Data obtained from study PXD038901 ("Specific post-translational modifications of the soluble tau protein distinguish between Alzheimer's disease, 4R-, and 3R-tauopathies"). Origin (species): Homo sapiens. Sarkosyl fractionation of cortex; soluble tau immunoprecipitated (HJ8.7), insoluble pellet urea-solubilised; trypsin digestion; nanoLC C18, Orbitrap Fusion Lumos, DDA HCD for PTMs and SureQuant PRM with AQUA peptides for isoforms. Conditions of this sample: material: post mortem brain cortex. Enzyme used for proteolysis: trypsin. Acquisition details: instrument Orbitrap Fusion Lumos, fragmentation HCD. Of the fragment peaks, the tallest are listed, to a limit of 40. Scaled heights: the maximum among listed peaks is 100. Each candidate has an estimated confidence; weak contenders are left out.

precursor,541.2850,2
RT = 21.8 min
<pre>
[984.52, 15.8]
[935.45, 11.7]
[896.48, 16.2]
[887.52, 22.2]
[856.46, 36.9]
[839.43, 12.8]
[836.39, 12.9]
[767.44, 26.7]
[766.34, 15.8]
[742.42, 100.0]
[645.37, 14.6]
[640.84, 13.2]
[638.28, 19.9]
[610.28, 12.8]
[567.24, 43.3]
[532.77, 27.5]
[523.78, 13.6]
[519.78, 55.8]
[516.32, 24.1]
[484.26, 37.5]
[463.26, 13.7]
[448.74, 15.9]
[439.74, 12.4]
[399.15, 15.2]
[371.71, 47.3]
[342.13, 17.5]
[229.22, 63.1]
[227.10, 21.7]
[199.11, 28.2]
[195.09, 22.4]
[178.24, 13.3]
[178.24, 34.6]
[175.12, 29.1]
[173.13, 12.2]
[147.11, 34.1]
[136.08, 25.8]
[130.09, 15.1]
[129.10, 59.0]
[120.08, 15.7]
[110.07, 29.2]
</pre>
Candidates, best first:
#1 QENHIDVVK (unlikely, 35%)
#2 something unlisted (likely, 65%)
Neutral mass: 1080.555 Da
Peak identities: 110.07 (imm(H)); 129.10 (y1-H2O); 130.09 (y1-NH3); 147.11 (y1); 532.77 (prec-NH3(2+)); 836.39 (b7); 935.45 (b8)